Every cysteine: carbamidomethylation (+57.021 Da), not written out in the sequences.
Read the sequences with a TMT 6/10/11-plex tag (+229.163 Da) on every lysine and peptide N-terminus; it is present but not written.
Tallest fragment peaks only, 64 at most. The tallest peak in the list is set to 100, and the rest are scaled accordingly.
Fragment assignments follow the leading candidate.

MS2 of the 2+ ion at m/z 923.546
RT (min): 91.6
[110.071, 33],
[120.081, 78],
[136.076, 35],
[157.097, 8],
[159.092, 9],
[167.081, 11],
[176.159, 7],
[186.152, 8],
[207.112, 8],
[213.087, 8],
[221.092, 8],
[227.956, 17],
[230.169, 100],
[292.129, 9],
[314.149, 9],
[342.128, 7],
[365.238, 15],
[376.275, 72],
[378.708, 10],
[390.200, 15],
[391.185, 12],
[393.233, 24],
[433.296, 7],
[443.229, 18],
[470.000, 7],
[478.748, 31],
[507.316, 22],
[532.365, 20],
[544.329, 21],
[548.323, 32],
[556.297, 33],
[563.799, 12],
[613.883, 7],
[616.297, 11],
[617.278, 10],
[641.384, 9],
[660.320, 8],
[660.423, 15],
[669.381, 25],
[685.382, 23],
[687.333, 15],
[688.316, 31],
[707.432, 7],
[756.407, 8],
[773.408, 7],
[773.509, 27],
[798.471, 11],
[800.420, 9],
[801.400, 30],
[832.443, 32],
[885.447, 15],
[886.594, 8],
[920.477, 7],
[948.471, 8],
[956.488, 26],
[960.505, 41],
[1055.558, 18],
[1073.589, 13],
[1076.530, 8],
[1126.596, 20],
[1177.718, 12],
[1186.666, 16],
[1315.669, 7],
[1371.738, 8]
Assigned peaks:
Y immonium: 136.08
tag ion: 230.17
a1: 365.24
y1: 376.28
b1: 393.23
y3: 532.37
b2: 556.30
a3: 641.38
y4: 660.42
b3: 669.38
y5: 773.51
b4: 832.44
y6: 886.59
b5: 960.51
b6: 1073.59
y8: 1177.72
b7: 1186.67
b9: 1371.74
ID: YYIYQIIQGVK, 99%
Formula: C84[13C]8H142N16[15N]2O21 | Intensity explained: 42% | Bonds covered: 10 of 10 | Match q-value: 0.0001 | Species: Drosophila melanogaster | Neutral mass: 1845.077 Da | Order taken from the database: none

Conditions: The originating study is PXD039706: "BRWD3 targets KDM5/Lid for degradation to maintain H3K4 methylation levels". Sample origin: Drosophila melanogaster. Recorded for this sample: material: embryos; time: 18-24 h after egg laying; extract: anti-HA immunoprecipitation; mixed conditions: BRWD3-HA IP and Oregon-R control IP, 3 replicates each. The enzyme used for digestion was trypsin. For these measurements the instrument was Orbitrap Fusion and fragmentation was done by HCD.